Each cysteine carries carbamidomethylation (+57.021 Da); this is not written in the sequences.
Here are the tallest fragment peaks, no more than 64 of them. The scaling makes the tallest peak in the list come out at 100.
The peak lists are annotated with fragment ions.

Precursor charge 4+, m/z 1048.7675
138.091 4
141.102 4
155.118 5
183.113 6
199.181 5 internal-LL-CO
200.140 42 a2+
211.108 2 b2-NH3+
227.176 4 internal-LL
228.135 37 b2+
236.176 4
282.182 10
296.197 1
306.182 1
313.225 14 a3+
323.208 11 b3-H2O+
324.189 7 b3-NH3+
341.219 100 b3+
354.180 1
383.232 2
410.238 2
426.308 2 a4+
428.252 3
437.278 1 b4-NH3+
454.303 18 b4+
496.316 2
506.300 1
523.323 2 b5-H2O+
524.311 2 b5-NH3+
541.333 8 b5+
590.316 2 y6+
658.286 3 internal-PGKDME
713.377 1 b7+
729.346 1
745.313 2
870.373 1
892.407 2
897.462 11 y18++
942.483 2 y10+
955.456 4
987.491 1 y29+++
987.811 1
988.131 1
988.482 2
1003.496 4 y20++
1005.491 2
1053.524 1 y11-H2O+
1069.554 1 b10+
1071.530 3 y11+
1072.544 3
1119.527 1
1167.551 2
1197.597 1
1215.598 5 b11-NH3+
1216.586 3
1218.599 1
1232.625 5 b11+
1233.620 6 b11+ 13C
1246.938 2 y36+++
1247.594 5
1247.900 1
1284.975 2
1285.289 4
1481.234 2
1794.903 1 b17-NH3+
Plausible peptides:
1. NLLLSGDNELYPLSPGKDMEPN(+0.98)GPSLPRDEGPPTPSSATK	90%
Elemental formula: C181H287N47O65S; Precursor mass error: +2.2 ppm; Cleavages seen: 12 of 39; Residues the ladder does not order: N1-L2, G6-D7, N8-L10, P12-E20, P21-N22, G23-D29, G31-T34, P35-K40

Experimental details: The sample was prepared from Homo sapiens. Proteolysis: trypsin. The technique used to fragment the peptides was HCD.